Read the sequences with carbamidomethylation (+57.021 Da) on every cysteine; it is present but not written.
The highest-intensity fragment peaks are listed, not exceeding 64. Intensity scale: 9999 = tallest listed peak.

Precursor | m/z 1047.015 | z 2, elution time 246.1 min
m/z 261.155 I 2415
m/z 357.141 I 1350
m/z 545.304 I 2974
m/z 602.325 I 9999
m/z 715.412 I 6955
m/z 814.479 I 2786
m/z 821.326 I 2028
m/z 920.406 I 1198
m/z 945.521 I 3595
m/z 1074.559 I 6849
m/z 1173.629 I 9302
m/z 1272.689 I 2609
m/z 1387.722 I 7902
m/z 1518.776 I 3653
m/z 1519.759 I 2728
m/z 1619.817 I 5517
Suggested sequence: VTDSATMDVVEMVLGGQVNK
Reliability: 0.99
PTMs: none
Formula: C87H149N23O32S2
Monoisotopic mass: 2092.0180 Da
Intensity explained: 94%
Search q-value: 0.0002
Species: Pseudomonas putida
Measured neutral mass: 2092.015 Da
Order not shown by the fragments: V1-A5, G16-V18, N19-K20
Annotated peaks:
m/z 261.155: y2
m/z 545.304: y5
m/z 602.325: y6
m/z 715.412: y7
m/z 814.479: y8
m/z 821.326: b8
m/z 920.406: b9
m/z 945.521: y9
m/z 1074.559: y10
m/z 1173.629: y11
m/z 1272.689: y12
m/z 1387.722: y13
m/z 1518.776: y14
m/z 1619.817: y15

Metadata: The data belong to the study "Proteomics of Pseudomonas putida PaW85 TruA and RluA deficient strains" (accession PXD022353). Species: Pseudomonas putida KT2440. Experimental condition: strain: PaW85 (KT2440 isogenic); material: whole cells; genotype: rluA deletion; medium: M9 glucose + casamino acids; time: mid-log phase. Digestion protease: trypsin. Instrument: LTQ Orbitrap XL.